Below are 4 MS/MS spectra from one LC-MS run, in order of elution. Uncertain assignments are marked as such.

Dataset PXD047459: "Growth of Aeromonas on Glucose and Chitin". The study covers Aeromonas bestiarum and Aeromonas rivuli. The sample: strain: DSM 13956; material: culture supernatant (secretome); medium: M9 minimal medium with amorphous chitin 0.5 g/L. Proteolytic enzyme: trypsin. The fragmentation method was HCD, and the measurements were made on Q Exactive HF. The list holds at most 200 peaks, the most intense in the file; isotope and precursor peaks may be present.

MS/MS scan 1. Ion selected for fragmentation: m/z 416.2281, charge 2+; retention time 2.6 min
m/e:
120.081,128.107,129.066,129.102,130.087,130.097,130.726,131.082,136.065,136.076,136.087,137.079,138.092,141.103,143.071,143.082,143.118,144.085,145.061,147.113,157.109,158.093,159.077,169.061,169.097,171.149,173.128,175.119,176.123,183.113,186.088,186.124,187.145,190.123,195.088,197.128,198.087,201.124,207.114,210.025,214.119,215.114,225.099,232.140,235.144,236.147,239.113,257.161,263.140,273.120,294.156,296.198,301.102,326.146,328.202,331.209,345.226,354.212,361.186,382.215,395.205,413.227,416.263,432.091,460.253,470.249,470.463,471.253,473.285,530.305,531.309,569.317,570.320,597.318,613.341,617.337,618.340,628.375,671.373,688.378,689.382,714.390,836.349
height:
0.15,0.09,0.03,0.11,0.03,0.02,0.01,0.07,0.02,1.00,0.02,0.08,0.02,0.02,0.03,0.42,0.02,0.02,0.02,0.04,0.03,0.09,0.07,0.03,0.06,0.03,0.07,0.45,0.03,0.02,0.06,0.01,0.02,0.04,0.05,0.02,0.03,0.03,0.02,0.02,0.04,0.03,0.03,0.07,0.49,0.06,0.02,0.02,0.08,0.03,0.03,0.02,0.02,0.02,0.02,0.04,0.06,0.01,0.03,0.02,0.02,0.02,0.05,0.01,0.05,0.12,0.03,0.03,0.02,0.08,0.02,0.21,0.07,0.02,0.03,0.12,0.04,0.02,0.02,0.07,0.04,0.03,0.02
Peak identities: y1 (175.119), b2 (143.082), y6 (617.337), y1-NH3 (158.093), y5 (530.305), y7 (688.378), y2 (232.140), y3 (345.226), b3 (214.119), y7 M+1 (689.382), y6 M+1 (618.340), y1-H2O (157.109), y1 M+1 (176.123), int. SGQ (273.120), y2-NH3 (215.114), b2 M+1 (144.085), y4 (473.285), y5 M+1 (531.309), y3-NH3 (328.202), a3 (186.124)
Plausible peptides:
  AAASGQIGR at M+1 0.99
Order not fixed by the main ion series: none

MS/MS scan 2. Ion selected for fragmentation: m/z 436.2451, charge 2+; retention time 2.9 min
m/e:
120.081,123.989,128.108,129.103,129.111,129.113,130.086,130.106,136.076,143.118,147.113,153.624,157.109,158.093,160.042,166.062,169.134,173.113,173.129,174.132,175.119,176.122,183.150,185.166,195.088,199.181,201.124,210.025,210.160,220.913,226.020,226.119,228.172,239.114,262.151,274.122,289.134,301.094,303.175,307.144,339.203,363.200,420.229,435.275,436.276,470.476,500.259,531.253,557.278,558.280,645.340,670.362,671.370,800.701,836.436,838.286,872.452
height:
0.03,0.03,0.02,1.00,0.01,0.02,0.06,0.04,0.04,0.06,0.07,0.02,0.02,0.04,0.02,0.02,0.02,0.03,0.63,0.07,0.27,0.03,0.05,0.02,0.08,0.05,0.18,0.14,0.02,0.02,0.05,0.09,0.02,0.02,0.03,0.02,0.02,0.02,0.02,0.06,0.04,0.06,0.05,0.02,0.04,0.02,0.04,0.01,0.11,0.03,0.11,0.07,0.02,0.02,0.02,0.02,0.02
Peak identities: a2 (173.129), y1 (175.119), b2 (201.124), y5 (557.278), y6 (670.362), a2 M+1 (174.132), y3 (363.200), y1-NH3 (158.093), y4 (500.259), y2 (262.151), y1 M+1 (176.122), y5 M+1 (558.280), y1-H2O (157.109), immonium R (129.113), y6 M+1 (671.370)
Plausible peptides:
  SLLGHTSR at M+1 0.99
Order not fixed by the main ion series: S1-L2

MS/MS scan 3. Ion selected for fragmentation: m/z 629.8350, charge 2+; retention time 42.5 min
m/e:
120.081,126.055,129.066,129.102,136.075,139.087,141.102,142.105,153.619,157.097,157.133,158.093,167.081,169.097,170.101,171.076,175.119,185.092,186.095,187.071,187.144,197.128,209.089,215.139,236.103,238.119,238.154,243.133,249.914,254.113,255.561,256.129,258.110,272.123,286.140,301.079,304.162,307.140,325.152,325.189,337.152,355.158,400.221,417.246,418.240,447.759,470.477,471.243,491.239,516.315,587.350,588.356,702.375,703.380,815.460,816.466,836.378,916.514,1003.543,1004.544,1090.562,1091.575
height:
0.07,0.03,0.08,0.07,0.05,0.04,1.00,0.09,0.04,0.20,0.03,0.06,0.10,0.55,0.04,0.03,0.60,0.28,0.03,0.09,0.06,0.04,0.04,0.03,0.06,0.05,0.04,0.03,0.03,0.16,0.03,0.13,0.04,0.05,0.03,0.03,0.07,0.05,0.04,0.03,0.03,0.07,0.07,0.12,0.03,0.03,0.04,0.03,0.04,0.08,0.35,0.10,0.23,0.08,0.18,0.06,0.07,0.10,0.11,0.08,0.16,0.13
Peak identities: a2 (141.102), y1 (175.119), b2 (169.097), y5 (587.350), int. PS (185.092), y6 (702.375), int. PS-CO (157.097), y7 (815.460), y10 (1090.562), int. PSS-H2O (254.113), b3 (256.129), y3 (417.246), y9 (1003.543), int. PS-H2O (167.081), y8 (916.514), y5 M+1 (588.356), int. DA (187.071), a2 M+1 (142.105), y4 (516.315), y9 M+1 (1004.544), y6 M+1 (703.380), y3-NH3 (400.221), y2 (304.162), y1-NH3 (158.093), y7 M+1 (816.466), int. TL-CO (187.144), b3-H2O (238.119), int. PSS (272.123), b4-H2O (325.152), b2 M+1 (170.101), int. TL-H2O (197.128), int. TL (215.139), int. DAV (286.140), int. LE (243.133), int. PS M+1 (186.095)
Plausible peptides:
  APSSTLDAVLER 0.99
Protein: Transporter substrate-binding domain-containing protein (OB935_05015, A0AAP4JBN6)
Order not fixed by the main ion series: A1-P2

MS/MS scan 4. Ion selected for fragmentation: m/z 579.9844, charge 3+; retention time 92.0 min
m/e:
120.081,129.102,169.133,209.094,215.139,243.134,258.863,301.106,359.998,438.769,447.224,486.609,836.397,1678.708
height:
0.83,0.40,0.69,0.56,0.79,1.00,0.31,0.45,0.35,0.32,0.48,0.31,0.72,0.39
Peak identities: b2 (243.134), a2 (215.139), y4 (447.224)
Plausible peptides:
  LEIPGLPELTQ[Deamidated]VGSQR 0.50